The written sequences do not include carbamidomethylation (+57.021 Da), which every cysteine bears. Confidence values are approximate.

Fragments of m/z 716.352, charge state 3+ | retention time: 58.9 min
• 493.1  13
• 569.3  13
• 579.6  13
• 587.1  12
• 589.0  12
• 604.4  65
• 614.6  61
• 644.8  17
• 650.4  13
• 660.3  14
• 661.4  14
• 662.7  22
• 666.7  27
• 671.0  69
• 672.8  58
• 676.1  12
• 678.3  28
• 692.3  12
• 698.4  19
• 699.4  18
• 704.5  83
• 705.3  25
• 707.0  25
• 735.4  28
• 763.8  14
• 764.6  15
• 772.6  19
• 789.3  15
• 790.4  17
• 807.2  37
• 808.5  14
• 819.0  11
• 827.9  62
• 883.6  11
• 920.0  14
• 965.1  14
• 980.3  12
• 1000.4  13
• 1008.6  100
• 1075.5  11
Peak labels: 493.1 [y_4], 678.3 [y_6 +NA], 807.2 [y_7 +E], 604.4 [b_5], 1000.4 [b_9], 614.6 [b_11^2 +NL], 671.0 [b_12^2 +I], 735.4 [b_13^2 +E], 827.9 [b_15^2 +NA], 965.1 [b_17^2 +CN], 1008.6 [b_18^2 +S], 660.3 [y_6-18], 789.3 [y_7-18], 587.1 [b_5-17], 819.0 [b_15-18^2]
Best candidate: ITQNFPGEINLIENACNSL (fairly confident, 90%)
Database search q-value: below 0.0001; Order not fixed by the main ion series: I1-F5, P6-I9, N10-L11, N14-A15, C16-N17

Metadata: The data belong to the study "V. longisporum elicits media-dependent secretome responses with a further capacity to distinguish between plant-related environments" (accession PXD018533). Sample: Verticillium longisporum. The sample: strain: Vl43; material: culture supernatant (exoproteome); medium: simulated xylem medium; time: 4 days in test medium after 4 days pre-culture. The sample was digested using trypsin. Recorded with CID fragmentation (instrument: LTQ Orbitrap Velos). Expect fragment mass errors of up to 0.5 m/z.